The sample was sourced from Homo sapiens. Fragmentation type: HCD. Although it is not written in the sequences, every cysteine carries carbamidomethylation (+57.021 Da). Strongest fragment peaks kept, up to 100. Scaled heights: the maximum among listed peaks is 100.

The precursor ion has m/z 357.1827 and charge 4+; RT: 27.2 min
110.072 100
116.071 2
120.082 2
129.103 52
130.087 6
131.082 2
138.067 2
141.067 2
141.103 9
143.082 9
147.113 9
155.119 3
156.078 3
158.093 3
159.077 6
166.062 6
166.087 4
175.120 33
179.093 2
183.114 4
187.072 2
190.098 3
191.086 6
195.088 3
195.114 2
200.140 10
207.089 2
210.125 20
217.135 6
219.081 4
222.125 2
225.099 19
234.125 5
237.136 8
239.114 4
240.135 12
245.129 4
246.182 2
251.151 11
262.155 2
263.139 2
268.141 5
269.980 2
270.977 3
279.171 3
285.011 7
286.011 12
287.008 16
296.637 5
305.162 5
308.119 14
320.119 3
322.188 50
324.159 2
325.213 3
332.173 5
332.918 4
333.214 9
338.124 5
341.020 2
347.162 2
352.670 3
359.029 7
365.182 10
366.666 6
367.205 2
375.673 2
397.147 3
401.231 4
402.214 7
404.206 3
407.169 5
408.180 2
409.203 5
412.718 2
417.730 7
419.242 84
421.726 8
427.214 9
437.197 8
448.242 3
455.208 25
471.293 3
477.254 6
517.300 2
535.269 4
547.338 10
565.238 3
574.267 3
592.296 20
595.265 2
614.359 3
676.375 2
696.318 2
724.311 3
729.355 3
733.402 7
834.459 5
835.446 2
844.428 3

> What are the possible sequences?
HSMVHTGEKPFR
Conf.: 0.99

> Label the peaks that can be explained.
mz,ion
175.120,y1
322.188,y2
419.242,y3
210.125,y3(2+)
547.338,y4
676.375,y5
733.402,y6
367.205,y6(2+)
417.730,y7(2+)
225.099,b2
455.208,b4
296.637,b5(2+)
347.162,b6(2+)
375.673,b7(2+)
158.093,y1-NH3
305.162,y2-NH3
401.231,y3-H2O
402.214,y3-NH3
477.254,y8-H2O(2+)
207.089,b2-H2O
437.197,b4-H2O
366.666,b7-H2O(2+)
427.214,a4
131.082,int(TG-CO)
141.067,int(TG-H2O)
159.077,int(TG)
187.072,int(GE)
191.086,int(SM-CO)
217.135,int(PF-CO)
219.081,int(SM)
237.136,int(VH)
239.114,int(HT)
245.129,int(PF)
110.072,immonium H
120.082,immonium F

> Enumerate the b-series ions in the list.
b2, b4, b5, b6 and b7.